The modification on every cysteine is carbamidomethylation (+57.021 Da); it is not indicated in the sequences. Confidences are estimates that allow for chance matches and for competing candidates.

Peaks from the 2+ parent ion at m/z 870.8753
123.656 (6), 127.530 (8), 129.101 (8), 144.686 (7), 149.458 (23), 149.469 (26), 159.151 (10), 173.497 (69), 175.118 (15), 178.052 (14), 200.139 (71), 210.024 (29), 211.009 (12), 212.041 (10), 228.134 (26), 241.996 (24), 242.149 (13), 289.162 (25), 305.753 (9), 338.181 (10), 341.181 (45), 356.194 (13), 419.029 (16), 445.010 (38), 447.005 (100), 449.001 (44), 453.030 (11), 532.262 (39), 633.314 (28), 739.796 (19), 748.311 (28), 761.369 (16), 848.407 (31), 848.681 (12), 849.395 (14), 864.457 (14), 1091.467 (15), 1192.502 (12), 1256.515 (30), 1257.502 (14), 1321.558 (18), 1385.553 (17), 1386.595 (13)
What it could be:
1) NIQETCM[+15.9949]SQTGWNR [secure]
Modifications: oxidation on M7; Elemental formula: C69H109N23O26S2; Precursor mass error: +0.3 ppm; From protein: Glucose-6-phosphate 1-dehydrogenase X (G6pdx, Q00612); Observed mass: 1739.736 Da; Order not fixed by the main ion series: N1-I2, T5-M7, G11-W12
Peak identities: 200.139 (a2), 532.262 (y4), 848.407 (y7), 1256.515 (y10), 748.311 (y12-H2O^2), 633.314 (y5), 228.134 (b2), 289.162 (y2), 1321.558 (y11-CH4SO), 1385.553 (y11), 761.369 (y6), 175.118 (y1), 1091.467 (y9-CH4SO), 356.194 (b3), 338.181 (b3-H2O)

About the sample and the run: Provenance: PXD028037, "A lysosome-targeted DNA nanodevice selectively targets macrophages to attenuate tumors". This sample is of Mus musculus origin. Digest: trypsin. Tandem mass spectra were obtained on Orbitrap Fusion Lumos by means of HCD fragmentation.